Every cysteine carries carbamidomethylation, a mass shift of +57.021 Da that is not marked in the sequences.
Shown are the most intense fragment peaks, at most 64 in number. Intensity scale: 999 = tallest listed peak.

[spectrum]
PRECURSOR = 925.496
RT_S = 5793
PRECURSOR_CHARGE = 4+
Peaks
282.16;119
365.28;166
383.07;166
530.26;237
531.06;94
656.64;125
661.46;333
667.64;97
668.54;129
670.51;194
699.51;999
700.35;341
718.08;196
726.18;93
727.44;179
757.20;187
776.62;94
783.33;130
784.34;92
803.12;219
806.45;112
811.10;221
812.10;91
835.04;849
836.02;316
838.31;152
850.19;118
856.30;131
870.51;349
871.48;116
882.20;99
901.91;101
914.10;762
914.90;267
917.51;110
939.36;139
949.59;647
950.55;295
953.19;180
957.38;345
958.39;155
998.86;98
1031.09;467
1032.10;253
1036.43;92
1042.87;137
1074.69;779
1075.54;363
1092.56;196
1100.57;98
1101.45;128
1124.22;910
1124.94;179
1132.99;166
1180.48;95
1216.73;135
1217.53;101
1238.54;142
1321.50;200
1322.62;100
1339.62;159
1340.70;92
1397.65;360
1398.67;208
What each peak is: y5 (530.26), y7 +PV (726.18), y8 +G (783.33), y11 +M(ox)GI (1100.57), y14 +PSI (1397.65), y14²⁺ (699.51), y16²⁺ +VD (806.45), y17²⁺ +G (835.04), y18²⁺ +A (870.51), y19²⁺ +S (914.10), y20²⁺ +A (949.59), y21²⁺ +Y (1031.09), y22²⁺ +S (1074.69), y23²⁺ +V (1124.22), y24²⁺ +I (1180.48), b7 (757.20), b8 +V (856.30), b9 +T (957.38), b12 +PLA (1238.54), b13 +T (1339.62), b13²⁺ (670.51), b15²⁺ +IV (776.62), b8-H2O (838.31), b9-H2O (939.36), b10-H2O (1036.43), b9 13C (958.39), b13 13C (1340.70), y14 13C (1398.67)
Putative peptide: EKAEELGVTPLATIVSYASAGVDPSIM(ox)GIGPVPASKK (confidence 0.99)
Protein: Acetyl-CoA acetyltransferase (HMPREF0389_00745, D6GPX2)
Protein's organism: Filifactor alocis
Precursor neutral mass: 3697.955 Da
Residues the ladder does not order: E1-G7, P10-A12, V22-D23, P24-I26, M27-I29, P31-V32, P33-K37

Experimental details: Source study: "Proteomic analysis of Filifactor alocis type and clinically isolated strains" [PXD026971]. Species sampled: Filifactor alocis. Experimental condition: material: cells; medium: fastidious anaerobe agar; time: 3 days; extract: tryptic digest (PreOmics iST). Protein digestion was performed with trypsin. The instrument in this experiment was Orbitrap Fusion; ions were fragmented by HCD. Fragments were measured at unit resolution, so match them within 0.5 m/z.